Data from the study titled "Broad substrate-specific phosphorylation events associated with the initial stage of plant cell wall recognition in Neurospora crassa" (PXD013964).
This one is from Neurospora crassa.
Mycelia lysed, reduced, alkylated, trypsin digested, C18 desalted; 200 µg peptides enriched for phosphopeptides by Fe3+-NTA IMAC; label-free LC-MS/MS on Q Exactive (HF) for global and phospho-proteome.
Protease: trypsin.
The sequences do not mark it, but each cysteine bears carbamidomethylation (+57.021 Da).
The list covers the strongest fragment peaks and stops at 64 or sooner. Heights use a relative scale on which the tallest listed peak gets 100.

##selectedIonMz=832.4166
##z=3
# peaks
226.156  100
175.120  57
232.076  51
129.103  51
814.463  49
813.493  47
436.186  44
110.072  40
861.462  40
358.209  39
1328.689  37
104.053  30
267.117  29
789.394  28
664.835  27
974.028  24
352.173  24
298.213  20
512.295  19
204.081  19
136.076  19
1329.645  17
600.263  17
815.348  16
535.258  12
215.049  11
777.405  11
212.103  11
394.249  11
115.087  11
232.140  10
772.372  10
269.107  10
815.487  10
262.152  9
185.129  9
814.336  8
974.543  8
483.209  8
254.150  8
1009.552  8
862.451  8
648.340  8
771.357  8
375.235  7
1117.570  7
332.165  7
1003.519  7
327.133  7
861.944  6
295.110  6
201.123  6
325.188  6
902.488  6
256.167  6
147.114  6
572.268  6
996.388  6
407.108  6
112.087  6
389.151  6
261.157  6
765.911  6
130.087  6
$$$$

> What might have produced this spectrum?
ACMDAPKPAPKPNNTINYHLSR, near certain

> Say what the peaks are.
int. PK	226.156
y(1)	175.120
b(2)	232.076
b(8)++	436.186
immonium H	110.072
y(15)++	861.462
y(3)-NH3	358.209
y(11)	1328.689
immonium M	104.053
y(6)	789.394
y(11)++	664.835
y(17)++	974.028
y(4)	512.295
a(2)	204.081
immonium Y	136.076
y(13)++	777.405
int. PN	212.103
y(6)-NH3	772.372
y(2)	262.152
y(18)++	1009.552
y(3)	375.235
y(9)	1117.570
y(8)	1003.519
int. LS	201.123
y(7)	902.488
int. CMD	407.108
immonium R-NH3	112.087